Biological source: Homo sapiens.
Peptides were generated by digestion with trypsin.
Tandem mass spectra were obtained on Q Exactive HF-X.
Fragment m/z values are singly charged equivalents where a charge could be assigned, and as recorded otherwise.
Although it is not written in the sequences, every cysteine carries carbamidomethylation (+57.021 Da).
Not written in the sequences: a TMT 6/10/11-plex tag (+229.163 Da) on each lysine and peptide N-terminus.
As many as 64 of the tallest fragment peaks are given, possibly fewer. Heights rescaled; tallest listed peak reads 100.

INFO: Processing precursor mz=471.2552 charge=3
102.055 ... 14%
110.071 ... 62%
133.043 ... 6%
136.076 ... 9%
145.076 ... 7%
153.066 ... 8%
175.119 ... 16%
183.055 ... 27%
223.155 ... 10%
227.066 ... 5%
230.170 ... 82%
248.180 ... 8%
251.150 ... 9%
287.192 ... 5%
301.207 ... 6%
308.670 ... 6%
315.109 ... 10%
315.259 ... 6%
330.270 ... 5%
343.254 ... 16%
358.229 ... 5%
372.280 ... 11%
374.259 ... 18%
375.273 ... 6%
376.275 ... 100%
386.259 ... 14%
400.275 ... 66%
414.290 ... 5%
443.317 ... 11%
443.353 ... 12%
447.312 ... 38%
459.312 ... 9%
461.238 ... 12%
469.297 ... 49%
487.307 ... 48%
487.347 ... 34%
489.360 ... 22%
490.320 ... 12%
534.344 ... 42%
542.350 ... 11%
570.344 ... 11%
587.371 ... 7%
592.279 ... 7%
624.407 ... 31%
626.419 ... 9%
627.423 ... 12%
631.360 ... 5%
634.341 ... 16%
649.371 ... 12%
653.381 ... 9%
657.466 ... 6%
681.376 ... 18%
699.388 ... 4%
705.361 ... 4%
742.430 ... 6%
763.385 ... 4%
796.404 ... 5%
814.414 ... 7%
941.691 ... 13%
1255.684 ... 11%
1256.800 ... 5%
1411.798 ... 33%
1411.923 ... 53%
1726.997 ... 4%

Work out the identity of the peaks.
y1: 376.275
y2: 447.312
y3: 534.344
y4: 649.371
b1: 343.254
b2: 400.275
b3: 487.307
b4: 634.341
b5: 763.385
y4-18: 631.360
b3-18: 469.297
b4-64: 570.344
b5-64: 699.388
b6-64: 814.414
a1: 315.259
a2: 372.280
a3: 459.312
E immonium: 102.055
cleaved tag: 230.170

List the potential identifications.
IGSM(ox)EDSAK [confident, 99%]